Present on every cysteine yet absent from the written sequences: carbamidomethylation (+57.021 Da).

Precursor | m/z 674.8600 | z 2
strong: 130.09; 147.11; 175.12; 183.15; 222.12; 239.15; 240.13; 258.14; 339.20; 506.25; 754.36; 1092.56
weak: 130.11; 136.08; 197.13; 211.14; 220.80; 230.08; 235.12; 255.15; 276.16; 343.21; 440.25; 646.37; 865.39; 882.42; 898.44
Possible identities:
- QKPIQTFTEEK | high
Mods: none
Calculated mass: 1347.7034 Da
Error: +1.5 ppm
Fragment matches: b2-H2O = 239.15, b2-NH3 = 240.13, int. PI-CO = 183.15, y9 = 1092.56, y2-H2O = 258.14, int. PIQ = 339.20, y1 = 147.11, y6 = 754.36, y1-NH3 = 130.09, y4 = 506.25, int. PI = 211.14, y2 = 276.16, y7 = 882.42, y7-NH3 = 865.39, int. PIQT = 440.25

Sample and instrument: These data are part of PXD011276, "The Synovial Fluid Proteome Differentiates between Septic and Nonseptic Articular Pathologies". The sample derives from Equus caballus. Sample conditions: material: synovial fluid; health: healthy; collection: post mortem, abattoir; extract: ProteoMiner low-abundance protein enrichment, on-bead tryptic digest. The digest was prepared with trypsin. MS/MS acquired on Q Exactive.